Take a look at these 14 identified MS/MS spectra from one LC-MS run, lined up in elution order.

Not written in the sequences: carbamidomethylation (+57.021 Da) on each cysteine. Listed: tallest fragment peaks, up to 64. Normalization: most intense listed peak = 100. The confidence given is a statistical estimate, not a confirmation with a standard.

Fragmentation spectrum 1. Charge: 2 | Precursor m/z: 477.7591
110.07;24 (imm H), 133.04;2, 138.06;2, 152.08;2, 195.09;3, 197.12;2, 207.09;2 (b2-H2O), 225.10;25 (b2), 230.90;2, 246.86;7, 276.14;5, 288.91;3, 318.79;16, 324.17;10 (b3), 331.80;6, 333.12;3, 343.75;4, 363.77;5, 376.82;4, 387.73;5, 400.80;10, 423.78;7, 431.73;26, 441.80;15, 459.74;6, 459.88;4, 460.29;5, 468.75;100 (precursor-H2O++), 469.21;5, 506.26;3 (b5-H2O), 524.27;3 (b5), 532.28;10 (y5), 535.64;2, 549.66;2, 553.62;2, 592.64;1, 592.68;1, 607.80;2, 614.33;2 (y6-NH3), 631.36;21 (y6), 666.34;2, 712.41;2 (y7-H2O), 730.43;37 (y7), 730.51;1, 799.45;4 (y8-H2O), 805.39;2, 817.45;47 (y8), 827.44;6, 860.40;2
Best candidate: HSVVTAANR (confident, 99%)
Elemental formula: C39H67N15O13
Explained intensity: 62%
Measured neutral mass: 953.504 Da

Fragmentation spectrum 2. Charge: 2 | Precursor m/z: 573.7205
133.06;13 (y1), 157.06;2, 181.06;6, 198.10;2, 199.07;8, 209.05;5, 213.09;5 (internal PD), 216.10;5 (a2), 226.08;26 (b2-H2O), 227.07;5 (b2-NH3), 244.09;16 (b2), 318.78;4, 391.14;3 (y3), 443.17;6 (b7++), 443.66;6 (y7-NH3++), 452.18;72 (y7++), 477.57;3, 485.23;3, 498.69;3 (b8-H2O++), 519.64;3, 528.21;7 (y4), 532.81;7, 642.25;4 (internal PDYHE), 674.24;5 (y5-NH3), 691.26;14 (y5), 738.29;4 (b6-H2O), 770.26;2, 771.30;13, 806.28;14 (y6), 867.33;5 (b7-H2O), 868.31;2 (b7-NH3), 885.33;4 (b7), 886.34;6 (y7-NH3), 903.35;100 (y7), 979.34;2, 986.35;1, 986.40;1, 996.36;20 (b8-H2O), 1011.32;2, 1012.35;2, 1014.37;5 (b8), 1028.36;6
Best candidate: ENPDYHEEN (confident, 99%)
Elemental formula: C47H63N13O21
Explained intensity: 83%
Protein: 26S proteasome non-ATPase regulatory subunit 2 homolog (CEY00_Acc18950, A0A2R6QC35)
Measured neutral mass: 1145.426 Da

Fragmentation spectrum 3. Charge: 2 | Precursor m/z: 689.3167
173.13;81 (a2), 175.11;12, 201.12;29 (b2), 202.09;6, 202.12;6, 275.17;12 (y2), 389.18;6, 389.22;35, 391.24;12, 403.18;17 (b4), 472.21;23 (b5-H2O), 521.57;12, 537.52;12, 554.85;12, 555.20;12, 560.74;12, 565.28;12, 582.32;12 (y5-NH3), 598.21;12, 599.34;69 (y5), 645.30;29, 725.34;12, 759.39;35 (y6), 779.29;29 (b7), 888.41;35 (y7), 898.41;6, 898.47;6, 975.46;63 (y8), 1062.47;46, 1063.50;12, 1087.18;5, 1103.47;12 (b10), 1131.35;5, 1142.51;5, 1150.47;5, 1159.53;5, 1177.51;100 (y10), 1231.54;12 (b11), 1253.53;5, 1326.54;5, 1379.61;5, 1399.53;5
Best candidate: SLDSSECPLNQK (confident, 99%)
Elemental formula: C55H92N16O23S
Explained intensity: 63%
Protein: Brefeldin A-inhibited guanine nucleotide-exchange protein like (CEY00_Acc12914, A0A2R6QUJ2)
Measured neutral mass: 1376.619 Da

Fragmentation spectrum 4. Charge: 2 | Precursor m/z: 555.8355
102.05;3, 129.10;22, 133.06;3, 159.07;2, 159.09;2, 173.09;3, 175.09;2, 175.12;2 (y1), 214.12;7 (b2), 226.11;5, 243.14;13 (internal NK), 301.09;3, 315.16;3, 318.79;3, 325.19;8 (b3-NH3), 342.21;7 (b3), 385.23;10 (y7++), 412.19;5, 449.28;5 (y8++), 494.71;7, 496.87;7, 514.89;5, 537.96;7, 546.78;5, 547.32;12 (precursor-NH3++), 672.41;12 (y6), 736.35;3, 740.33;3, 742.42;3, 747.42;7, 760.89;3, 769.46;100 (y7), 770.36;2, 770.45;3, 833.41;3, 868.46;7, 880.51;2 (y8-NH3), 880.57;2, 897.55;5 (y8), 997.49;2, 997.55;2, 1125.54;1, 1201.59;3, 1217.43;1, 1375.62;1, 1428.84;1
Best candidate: VNKPPISLSR (probable, 90%)
Elemental formula: C49H87N15O14
Explained intensity: 57%
Measured neutral mass: 1109.656 Da

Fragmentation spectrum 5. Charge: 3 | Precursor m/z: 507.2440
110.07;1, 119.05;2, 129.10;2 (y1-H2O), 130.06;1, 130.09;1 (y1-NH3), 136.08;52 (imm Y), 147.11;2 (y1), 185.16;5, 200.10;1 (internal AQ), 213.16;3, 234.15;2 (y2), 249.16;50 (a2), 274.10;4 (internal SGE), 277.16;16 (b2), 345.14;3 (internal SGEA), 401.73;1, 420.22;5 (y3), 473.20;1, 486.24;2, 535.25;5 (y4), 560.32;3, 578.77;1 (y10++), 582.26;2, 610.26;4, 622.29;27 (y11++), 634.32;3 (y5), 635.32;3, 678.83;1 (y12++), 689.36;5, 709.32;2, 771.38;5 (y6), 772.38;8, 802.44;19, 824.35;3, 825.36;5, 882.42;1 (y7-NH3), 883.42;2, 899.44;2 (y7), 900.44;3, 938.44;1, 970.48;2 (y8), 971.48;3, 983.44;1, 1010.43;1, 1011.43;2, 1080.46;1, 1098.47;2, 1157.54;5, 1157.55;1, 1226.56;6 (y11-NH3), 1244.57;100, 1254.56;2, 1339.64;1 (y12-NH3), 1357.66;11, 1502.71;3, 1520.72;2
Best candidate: YLSGEAQHVDWSK (confident, 99%)
Elemental formula: C68H98N18O22
Explained intensity: 47%
Measured neutral mass: 1518.710 Da

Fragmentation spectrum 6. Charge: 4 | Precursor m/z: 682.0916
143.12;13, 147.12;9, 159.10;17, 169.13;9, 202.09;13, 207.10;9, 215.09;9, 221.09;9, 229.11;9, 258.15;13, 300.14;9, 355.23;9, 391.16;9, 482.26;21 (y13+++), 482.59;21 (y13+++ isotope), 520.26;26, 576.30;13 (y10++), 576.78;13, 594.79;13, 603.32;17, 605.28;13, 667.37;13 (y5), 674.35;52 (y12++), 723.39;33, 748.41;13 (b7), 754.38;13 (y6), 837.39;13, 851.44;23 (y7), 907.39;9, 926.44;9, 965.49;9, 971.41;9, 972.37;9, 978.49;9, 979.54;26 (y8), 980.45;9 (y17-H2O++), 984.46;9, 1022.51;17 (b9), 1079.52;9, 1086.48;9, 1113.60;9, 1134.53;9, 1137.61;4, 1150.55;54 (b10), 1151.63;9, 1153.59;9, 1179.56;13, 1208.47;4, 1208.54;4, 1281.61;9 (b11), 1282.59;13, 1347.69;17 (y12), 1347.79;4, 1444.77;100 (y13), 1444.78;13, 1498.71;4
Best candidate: LPVAHMVCNQMPPVGDKPSLMTFR (probable, 90%)
Elemental formula: C119H193N33O32S4
Explained intensity: 48%
Measured neutral mass: 2724.337 Da

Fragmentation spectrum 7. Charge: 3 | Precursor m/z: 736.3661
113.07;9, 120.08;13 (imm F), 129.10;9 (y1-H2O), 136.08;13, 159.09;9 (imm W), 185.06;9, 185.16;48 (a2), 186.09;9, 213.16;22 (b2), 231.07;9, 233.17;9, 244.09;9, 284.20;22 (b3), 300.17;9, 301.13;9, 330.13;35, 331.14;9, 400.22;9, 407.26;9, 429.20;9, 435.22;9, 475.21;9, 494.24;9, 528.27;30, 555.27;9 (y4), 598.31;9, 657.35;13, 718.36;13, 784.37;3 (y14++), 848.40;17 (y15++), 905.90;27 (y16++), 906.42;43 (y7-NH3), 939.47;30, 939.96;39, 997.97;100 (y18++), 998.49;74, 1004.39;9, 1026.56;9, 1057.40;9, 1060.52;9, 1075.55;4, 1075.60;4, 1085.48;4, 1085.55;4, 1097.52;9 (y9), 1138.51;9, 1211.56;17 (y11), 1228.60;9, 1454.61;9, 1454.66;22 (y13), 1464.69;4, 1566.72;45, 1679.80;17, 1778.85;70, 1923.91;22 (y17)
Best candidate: VIAIDQLGWGGSSRPDFTCK (probable, 90%)
Elemental formula: C97H151N27O30S
Explained intensity: 39%
Measured neutral mass: 2206.076 Da

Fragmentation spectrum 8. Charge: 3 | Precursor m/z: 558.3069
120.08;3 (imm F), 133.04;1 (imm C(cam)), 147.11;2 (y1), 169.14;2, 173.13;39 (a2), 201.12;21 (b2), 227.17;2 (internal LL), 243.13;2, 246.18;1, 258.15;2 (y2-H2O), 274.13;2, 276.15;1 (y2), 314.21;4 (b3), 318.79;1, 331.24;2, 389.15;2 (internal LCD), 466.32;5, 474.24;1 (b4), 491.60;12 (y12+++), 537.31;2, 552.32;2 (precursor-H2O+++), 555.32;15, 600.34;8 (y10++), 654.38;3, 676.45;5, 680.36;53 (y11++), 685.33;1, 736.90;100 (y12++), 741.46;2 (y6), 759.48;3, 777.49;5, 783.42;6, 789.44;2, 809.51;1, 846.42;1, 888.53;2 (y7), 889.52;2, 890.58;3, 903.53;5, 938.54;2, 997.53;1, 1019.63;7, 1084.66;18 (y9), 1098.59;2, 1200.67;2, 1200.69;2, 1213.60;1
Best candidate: SLLCDPVFRPLVEK (confident, 99%)
Elemental formula: C76H125N19O21S
Explained intensity: 77%
Protein: L-ascorbate peroxidase (CEY00_Acc14912, A0A2R6QT82)
Measured neutral mass: 1671.899 Da

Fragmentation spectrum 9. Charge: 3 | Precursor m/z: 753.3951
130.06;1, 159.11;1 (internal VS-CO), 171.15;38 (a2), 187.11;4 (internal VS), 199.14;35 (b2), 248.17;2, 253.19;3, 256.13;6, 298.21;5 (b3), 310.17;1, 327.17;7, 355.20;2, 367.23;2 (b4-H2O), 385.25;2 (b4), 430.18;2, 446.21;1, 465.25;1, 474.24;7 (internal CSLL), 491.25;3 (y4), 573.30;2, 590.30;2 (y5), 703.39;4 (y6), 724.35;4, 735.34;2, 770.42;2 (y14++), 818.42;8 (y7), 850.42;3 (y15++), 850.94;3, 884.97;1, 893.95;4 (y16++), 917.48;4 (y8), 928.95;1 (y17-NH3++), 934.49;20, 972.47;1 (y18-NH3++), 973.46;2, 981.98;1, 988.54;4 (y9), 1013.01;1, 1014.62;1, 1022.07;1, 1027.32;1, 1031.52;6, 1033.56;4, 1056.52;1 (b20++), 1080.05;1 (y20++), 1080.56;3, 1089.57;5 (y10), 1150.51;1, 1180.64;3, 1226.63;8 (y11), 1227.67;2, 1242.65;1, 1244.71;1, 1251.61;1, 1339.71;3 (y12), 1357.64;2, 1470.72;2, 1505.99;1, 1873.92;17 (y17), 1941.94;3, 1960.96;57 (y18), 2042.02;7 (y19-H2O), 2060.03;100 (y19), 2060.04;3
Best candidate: VVVSSSCSLLHTAVDLVNETK (confident, 99%)
Elemental formula: C96H164N26O34S
Explained intensity: 76%
Protein: 5-methyltetrahydropteroyltriglutamate--homocysteine S-methyltransferase (CEY00_Acc08366, A0A2R6R7K8)
Measured neutral mass: 2257.163 Da

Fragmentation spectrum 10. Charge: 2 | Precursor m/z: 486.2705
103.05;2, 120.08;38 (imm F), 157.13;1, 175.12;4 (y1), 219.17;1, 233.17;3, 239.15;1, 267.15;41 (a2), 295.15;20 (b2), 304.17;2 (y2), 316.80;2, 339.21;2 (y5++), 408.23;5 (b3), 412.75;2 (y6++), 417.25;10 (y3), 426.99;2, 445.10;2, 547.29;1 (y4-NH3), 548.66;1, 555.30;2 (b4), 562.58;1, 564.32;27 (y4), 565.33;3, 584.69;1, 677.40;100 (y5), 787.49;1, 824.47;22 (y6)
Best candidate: FFLFLER (confident, 99%)
Elemental formula: C50H70N10O10
Explained intensity: 93%
Measured neutral mass: 970.526 Da

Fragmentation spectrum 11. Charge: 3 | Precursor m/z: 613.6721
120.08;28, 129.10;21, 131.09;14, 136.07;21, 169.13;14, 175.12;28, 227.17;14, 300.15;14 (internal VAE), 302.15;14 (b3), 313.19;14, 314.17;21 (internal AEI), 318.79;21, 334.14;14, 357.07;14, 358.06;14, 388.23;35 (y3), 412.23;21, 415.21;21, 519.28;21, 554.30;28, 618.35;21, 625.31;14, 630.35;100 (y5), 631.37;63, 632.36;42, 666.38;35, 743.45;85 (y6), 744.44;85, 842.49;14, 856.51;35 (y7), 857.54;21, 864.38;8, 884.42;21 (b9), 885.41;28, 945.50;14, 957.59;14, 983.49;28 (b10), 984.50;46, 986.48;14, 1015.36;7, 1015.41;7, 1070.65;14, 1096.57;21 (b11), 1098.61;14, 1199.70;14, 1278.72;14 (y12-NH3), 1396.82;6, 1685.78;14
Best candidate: MVAEIPEGGVLLLENVR (probable, 90%)
Elemental formula: C81H139N21O25S
Explained intensity: 33%
Measured neutral mass: 1837.994 Da

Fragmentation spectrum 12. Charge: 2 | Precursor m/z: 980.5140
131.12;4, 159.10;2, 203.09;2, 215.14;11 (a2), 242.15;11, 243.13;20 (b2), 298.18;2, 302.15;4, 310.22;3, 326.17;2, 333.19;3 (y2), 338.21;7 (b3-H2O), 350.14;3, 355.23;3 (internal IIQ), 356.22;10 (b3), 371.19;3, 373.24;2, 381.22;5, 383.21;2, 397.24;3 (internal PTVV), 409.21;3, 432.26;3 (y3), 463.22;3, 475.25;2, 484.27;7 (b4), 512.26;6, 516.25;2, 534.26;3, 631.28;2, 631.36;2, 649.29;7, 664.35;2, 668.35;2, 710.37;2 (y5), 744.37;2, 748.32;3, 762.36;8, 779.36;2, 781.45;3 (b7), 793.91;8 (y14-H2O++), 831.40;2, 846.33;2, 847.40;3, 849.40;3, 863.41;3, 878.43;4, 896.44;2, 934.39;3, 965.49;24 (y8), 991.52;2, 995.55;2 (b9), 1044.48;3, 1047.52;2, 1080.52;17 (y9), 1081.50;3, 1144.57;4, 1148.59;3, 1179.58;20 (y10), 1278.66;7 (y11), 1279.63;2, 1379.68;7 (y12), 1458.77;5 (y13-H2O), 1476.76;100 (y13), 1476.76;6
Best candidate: EIIQPTVVDPASFMVWK (confident, 99%)
Elemental formula: C92H142N20O25S
Explained intensity: 65%
Protein: Methylenetetrahydrofolate reductase (CEY00_Acc00387, A0A2R6S0G5)
Measured neutral mass: 1959.013 Da

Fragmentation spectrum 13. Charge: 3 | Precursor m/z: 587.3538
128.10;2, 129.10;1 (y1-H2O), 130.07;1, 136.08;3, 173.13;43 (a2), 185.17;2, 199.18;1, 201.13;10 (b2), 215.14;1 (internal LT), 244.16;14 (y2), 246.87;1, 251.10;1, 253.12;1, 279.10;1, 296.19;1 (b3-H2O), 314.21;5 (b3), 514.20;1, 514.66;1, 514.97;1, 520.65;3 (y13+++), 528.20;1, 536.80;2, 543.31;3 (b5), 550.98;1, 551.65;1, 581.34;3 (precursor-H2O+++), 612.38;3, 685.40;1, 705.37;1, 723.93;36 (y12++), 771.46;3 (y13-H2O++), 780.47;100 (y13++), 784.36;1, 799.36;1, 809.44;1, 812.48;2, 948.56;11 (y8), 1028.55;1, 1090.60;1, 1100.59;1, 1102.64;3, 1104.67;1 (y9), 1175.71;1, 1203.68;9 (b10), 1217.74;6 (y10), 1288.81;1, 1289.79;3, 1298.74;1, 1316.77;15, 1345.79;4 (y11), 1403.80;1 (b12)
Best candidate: SLLTQLRPFFSLIPK (confident, 99%)
Elemental formula: C85H138N20O20
Explained intensity: 79%
Measured neutral mass: 1759.040 Da

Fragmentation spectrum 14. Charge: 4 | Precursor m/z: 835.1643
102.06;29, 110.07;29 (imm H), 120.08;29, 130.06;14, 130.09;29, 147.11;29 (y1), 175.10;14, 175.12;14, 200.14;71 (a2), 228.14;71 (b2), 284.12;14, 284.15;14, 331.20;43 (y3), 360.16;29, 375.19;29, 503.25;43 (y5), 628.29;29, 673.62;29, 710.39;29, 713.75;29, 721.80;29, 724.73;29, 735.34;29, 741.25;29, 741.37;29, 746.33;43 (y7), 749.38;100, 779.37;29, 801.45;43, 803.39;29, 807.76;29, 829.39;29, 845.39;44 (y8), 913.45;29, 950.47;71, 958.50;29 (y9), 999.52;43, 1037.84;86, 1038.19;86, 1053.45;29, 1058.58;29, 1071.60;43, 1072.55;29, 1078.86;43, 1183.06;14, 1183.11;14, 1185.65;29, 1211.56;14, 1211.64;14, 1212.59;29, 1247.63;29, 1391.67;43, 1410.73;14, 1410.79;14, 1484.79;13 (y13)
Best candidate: NLDFLEMWRPFFEQYHLIIVQDGDPSK (probable, 90%)
Elemental formula: C156H225N37O43S
Explained intensity: 22%
Measured neutral mass: 3336.628 Da

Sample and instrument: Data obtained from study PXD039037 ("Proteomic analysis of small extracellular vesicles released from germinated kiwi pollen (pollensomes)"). Taxonomy: Actinidia chinensis. Conditions of this sample: material: extracellular vesicles from pollen; treatment: germinated pollen; medium: germination medium (10% sucrose, boric acid, calcium nitrate). The digestion used trypsin. The instrument used was TripleTOF 6600.